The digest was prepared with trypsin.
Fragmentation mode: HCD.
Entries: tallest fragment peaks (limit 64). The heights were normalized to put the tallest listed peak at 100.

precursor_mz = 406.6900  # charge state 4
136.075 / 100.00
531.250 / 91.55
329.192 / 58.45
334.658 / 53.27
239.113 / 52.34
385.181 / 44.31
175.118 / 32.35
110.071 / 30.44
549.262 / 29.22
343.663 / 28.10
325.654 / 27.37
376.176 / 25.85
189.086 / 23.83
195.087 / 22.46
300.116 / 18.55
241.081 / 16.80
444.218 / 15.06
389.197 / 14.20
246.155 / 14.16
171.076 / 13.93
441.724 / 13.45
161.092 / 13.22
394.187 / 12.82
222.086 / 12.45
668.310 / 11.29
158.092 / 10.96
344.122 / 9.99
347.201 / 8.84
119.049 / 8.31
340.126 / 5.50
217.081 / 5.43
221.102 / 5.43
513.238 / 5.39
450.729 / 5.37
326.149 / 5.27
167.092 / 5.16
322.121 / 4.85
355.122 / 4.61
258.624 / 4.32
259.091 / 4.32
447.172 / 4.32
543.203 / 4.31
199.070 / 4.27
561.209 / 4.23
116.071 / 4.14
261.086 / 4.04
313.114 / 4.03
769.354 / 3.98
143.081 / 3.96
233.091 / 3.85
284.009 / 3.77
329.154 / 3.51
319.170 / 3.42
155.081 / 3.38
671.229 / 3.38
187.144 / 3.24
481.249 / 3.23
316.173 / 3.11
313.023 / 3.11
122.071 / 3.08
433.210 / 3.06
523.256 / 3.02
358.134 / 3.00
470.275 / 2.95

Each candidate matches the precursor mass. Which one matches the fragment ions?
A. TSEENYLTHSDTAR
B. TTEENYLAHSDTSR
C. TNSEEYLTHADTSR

Choose A, TSEENYLTHSDTAR. b and y ions matched: 10 for A, 1 for B and 6 for C.

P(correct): 90%
Identified fragments:
H immonium: 110.071
Y immonium: 136.075
y1-NH3: 158.092
a2: 161.092
b2-H2O: 171.076
y1: 175.118
b2: 189.086
SE-H2O internal: 199.070
SE internal: 217.081
TH-H2O internal: 221.102
TH internal: 239.113
EE-H2O internal: 241.081
y2: 246.155
EE internal: 259.091
b3-H2O: 300.116
y3-H2O: 329.192
y6-H2O(2+): 334.658
HSD internal: 340.126
y6(2+): 343.663
y3: 347.201
y7-H2O(2+): 385.181
y7(2+): 394.187
y8-H2O(2+): 441.724
y4-H2O: 444.218
b4: 447.172
y8(2+): 450.729
y9-H2O(2+): 523.256
y5-H2O: 531.250
b5-H2O: 543.203
y5: 549.262
b5: 561.209
y6-H2O: 668.310
y7-H2O: 769.354